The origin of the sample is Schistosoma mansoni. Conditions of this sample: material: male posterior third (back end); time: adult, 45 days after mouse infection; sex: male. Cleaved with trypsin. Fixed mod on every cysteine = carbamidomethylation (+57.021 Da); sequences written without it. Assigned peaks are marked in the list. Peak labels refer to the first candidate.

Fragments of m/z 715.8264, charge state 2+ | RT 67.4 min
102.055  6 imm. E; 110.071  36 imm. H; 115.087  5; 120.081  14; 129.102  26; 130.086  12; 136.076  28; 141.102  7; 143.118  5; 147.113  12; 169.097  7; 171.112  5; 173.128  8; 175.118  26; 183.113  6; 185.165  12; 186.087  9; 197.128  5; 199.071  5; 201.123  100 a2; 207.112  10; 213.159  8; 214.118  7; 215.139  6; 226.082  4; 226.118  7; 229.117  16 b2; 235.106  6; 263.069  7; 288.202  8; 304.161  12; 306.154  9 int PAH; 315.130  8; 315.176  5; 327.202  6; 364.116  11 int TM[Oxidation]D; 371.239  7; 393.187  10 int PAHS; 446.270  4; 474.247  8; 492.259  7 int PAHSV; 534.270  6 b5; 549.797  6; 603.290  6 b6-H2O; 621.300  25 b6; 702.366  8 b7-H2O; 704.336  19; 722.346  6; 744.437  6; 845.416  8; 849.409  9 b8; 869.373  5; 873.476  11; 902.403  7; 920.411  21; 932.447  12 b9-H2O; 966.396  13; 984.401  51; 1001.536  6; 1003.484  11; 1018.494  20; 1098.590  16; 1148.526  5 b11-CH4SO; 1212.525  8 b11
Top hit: DIPAHSVETM[Oxidation]DLS
Probability correct: 90%
Mods: oxidation on M10 | Calculated monoisotopic mass: 1429.6395 Da | Precursor mass error: -0.9 ppm | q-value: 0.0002 | Protein match: Proteasome subunit beta (G4VSW3) | Species: Schistosoma mansoni | Order not shown by the fragments: D1-I2, P3-H5, V7-E8, T9-D11, L12-S13